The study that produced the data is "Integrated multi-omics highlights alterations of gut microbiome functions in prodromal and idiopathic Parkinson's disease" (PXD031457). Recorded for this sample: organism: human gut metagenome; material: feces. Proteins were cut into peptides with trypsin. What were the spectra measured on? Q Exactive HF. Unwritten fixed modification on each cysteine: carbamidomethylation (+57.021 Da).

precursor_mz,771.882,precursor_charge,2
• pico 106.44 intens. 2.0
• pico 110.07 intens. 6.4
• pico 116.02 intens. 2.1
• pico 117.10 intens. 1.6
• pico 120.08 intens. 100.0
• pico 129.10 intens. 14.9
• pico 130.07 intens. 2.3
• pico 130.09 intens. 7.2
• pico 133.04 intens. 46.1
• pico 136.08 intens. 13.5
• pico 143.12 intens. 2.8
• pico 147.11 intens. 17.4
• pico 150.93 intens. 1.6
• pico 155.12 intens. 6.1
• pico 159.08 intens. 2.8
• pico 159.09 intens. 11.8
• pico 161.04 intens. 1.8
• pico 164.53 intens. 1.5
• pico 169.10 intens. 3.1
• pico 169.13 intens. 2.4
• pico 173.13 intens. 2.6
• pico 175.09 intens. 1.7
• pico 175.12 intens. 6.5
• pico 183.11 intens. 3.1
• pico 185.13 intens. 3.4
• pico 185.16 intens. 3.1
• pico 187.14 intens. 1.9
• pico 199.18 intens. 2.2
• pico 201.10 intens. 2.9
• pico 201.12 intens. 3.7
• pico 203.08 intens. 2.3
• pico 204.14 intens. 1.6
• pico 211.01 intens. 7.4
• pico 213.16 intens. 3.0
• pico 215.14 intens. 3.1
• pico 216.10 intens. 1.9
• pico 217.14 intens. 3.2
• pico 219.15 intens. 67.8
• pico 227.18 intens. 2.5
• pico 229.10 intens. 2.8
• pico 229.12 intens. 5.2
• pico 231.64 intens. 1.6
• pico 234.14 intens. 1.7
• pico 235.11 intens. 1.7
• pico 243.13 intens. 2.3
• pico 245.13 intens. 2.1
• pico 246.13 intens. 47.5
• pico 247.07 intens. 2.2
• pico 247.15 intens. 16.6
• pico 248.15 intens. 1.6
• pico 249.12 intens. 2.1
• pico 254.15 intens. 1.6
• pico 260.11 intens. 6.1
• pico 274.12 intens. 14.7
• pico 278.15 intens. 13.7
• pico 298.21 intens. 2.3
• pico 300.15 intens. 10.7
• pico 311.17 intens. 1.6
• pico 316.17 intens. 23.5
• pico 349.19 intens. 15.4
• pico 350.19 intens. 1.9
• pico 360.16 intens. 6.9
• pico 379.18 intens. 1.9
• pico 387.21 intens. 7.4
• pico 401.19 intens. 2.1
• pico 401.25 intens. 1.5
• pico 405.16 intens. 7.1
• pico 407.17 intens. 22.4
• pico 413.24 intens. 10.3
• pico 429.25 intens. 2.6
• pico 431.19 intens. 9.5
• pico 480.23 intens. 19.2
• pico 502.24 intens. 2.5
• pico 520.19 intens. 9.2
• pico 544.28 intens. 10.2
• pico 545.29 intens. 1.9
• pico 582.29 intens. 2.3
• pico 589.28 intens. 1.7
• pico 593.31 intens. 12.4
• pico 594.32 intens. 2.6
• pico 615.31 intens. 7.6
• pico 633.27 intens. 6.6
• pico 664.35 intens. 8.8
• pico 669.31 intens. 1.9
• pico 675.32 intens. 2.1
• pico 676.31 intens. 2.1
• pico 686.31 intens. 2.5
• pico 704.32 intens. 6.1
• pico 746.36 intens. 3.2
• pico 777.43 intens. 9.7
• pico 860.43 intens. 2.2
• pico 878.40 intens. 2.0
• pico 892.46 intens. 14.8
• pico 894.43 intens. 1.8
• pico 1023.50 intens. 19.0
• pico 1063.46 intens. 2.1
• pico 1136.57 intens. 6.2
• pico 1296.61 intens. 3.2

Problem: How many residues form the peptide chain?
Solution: It contains 13 residues.

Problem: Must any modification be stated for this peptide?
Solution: No, none to report.

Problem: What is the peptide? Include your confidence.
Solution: FVCLMDLALMAMK
Posterior probability: 99%

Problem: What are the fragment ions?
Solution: 120.08 = imm(F), 219.15 = a(2), 246.13 = internal-CL-CO, 133.04 = imm(C(cam)), 316.17 = internal-ALM, 407.17 = b(3), 480.23 = y(4), 1023.50 = y(9), 147.11 = y(1), 247.15 = b(2), 349.19 = y(3), 129.10 = y(1)-H2O, 892.46 = y(8), 274.12 = internal-CL, 278.15 = y(2), 593.31 = y(5), 300.15 = internal-DLA, 413.24 = internal-DLAL, 777.43 = y(7), 431.19 = internal-MDLA, 520.19 = internal-CLMD, 664.35 = y(6), 387.21 = internal-ALMA, 130.09 = y(1)-NH3, 405.16 = internal-CLM, 360.16 = internal-LMD, 1136.57 = y(10), 260.11 = internal-VC, 229.12 = internal-DL, 201.12 = internal-DL-CO, 185.13 = internal-LA, 217.14 = internal-LM-CO, 1296.61 = y(11), 429.25 = internal-LALM, 203.08 = internal-MA, 247.07 = internal-MD, 245.13 = internal-LM, 379.18 = a(3), 175.09 = internal-MA-CO

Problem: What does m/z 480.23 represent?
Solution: mz=480.23; ion=y(4); description=the last 4 residues (MAMK), charge 1+